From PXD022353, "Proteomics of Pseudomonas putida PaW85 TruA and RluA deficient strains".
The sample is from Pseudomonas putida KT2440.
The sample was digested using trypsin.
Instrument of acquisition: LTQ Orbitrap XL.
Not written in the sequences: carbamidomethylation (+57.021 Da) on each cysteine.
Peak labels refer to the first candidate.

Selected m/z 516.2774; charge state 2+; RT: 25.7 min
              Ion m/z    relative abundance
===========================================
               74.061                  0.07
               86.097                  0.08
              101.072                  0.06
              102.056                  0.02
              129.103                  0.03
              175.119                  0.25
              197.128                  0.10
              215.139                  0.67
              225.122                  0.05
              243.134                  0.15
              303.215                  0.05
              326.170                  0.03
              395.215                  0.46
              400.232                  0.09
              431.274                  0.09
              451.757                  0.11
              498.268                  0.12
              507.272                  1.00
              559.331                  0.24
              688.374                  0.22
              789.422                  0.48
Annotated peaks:
507.27: precursor-H2O++
215.14: a2
789.42: y6
395.22: y6++
175.12: y1
559.33: y4
688.37: y5
243.13: b2
451.76: y7++
431.27: y3
86.10: imm L/I
74.06: imm T
101.07: imm Q
303.22: y2
225.12: b2-H2O
326.17: b3-H2O
102.06: a1
Peptide: ELTEQQKR - 99%
PTMs: none
Precursor mass error: -0.5 ppm
Cleavages seen: 7 of 7
Protein: Gamma carbonic anhydrase family protein (PP_1454, Q88MW4)
Residues: 142-149
Neutral mass: 1030.540 Da
Order not fixed by the main ion series: none